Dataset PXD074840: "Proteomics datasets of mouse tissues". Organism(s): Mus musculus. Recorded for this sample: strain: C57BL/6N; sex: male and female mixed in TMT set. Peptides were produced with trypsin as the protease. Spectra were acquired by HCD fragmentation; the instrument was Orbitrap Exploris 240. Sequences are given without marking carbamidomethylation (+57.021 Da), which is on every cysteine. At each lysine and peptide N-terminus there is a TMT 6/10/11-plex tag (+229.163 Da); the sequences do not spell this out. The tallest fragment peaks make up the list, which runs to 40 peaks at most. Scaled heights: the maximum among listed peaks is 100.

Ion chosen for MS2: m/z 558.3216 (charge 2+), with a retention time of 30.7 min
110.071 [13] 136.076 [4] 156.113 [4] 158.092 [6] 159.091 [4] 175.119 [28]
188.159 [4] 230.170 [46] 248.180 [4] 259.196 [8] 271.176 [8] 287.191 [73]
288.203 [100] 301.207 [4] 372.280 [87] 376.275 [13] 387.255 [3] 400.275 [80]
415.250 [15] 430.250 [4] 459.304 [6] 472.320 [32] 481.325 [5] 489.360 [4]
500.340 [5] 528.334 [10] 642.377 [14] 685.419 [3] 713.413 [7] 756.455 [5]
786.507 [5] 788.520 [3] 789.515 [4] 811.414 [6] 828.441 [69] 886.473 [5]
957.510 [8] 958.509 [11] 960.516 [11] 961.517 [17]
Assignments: 175.119 y1+, 288.203 y2+, 301.207 b1+, 400.275 b2+, 642.377 b5+, 713.413 b6+, 828.441 b7+, 158.092 y1-NH3+, 271.176 y2-NH3+, 811.414 b7-NH3+, 372.280 a2+, 685.419 a6+, 230.170 cleaved tag
Leading candidate: AVGNAADIR (confidence 0.98)
Calculated monoisotopic mass: 1114.6298 Da | Error: -1.0 ppm | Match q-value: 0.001 | From protein: Metalloproteinase inhibitor 1 (Timp1, P12032) | Protein positions: 75-83 | Protein's organism: Mus musculus